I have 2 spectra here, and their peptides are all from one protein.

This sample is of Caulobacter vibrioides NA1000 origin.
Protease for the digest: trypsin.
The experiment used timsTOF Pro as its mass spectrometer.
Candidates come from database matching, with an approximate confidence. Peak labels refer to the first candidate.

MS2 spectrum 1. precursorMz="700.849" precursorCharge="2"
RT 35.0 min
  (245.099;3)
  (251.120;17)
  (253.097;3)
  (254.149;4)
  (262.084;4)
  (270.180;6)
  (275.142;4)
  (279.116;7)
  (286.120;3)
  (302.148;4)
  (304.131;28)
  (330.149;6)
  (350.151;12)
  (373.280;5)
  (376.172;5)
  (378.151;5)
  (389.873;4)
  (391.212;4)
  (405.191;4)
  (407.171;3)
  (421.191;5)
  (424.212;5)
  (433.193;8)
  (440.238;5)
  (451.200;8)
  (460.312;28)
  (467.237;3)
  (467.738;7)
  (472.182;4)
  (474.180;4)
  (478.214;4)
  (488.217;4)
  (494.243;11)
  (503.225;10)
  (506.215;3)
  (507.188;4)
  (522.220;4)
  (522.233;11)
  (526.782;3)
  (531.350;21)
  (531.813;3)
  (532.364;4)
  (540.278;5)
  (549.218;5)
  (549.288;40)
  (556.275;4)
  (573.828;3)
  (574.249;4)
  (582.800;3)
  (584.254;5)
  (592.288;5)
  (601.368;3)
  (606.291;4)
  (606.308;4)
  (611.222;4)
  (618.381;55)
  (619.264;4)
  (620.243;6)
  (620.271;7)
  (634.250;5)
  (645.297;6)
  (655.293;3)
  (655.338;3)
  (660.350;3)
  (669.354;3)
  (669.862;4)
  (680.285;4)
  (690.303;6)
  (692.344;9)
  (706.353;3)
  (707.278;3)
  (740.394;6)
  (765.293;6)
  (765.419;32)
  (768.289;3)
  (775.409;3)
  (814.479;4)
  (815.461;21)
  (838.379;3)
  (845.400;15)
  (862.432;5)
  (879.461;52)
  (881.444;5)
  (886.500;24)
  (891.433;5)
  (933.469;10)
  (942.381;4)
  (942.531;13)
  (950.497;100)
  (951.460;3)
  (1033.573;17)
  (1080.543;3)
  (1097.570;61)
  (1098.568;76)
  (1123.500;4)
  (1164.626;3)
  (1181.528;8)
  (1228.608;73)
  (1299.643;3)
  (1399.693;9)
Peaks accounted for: 373.280: y3 +LIK; 460.312: y4 +S; 531.350: y5 +A; 618.381: y6 +S; 765.419: y7 +M[Oxidation]; 879.461: y8 +N; 440.238: y8^2+; 950.497: y9 +A; 1097.570: y10 +F; 549.288: y10^2+; 1228.608: y11 +M; 1299.643: y12 +A; 304.131: b3 +TAM; 451.200: b4 +F; 522.233: b5 +A; 815.461: y8-CH4SO; 862.432: y8-NH3; 886.500: y9-CH4SO; 933.469: y9-NH3; 467.237: y9-NH3^2+; 1033.573: y10-CH4SO; 1080.543: y10-NH3; 540.278: y10-H2O^2+; 606.291: y11-NH3^2+; 286.120: b3-H2O; 433.193: b4-H2O; 619.264: b6-NH3; 1123.500: b11-H2O; 494.243: a5; 692.344: prec-NH3^2+; 251.120: int. MF-CO; 262.084: int. NM[Oxidation]; 279.116: int. MF; 350.151: int. AMF; 421.191: int. AMFA; 1098.568: y10 isotope
Leading candidate: TAMFANM[Oxidation]SASLIK
P(correct): 99%

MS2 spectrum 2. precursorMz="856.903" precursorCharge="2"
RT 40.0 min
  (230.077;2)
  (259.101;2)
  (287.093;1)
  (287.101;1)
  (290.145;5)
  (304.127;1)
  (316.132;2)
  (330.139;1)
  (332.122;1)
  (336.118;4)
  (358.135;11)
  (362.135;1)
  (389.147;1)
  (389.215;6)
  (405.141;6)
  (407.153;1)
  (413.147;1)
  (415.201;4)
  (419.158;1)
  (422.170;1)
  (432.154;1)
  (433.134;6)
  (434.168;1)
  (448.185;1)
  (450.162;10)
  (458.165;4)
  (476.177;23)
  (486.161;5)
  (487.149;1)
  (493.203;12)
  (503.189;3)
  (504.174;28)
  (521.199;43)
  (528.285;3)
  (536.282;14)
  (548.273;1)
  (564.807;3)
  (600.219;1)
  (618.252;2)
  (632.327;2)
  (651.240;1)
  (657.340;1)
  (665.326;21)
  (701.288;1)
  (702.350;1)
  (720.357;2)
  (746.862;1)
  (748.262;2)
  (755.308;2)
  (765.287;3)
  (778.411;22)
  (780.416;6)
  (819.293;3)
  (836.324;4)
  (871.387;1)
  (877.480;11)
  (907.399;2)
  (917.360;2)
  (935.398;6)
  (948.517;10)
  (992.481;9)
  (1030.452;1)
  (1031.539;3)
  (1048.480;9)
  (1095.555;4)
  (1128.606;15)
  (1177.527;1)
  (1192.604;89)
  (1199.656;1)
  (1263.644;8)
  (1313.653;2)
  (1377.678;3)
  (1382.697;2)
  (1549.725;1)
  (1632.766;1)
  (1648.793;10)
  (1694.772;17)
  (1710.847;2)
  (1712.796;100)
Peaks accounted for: 290.145: y2 +DR; 389.215: y3 +V; 536.282: y4 +F; 665.326: y5 +E; 778.411: y6 +I; 877.480: y7 +V; 948.517: y8 +A; 1095.555: y9 +M[Oxidation]; 548.273: y9^2+; 1192.604: y10 +P; 1263.644: y11 +A; 632.327: y11^2+; 1377.678: y12 +N; 746.862: y13^2+ +D; 1549.725: y14 +G; 336.118: b3 +YGD; 450.162: b4 +N; 521.199: b5 +A; 618.252: b6 +P; 765.287: b7 +M[Oxidation]; 836.324: b8 +A; 935.398: b9 +V; 1048.480: b10 +I; 1177.527: b11 +E; 1128.606: y10-CH4SO; 432.154: b4-H2O; 433.134: b4-NH3; 503.189: b5-H2O; 504.174: b5-NH3; 701.288: b7-CH4SO; 748.262: b7-NH3; 819.293: b8-NH3; 1030.452: b10-H2O; 422.170: a4; 493.203: a5; 907.399: a9; 1712.796: prec; 230.077: int. DN; 287.101: int. GDN; 316.132: int. APM[Oxidation]; 358.135: int. GDNA; 415.201: int. PM[Oxidation]AV; 528.285: int. PM[Oxidation]AVI
Leading candidate: YGDNAPM[Oxidation]AVIEFVDR
P(correct): 99%

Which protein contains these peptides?
Large ribosomal subunit protein bL17 (rplQ, B8H4G0).

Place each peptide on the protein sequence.
TAMFANMSASLIK (18-30), YGDNAPMAVIEFVDR (104-118).

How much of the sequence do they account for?
In residues: 28 of 137, or 20%.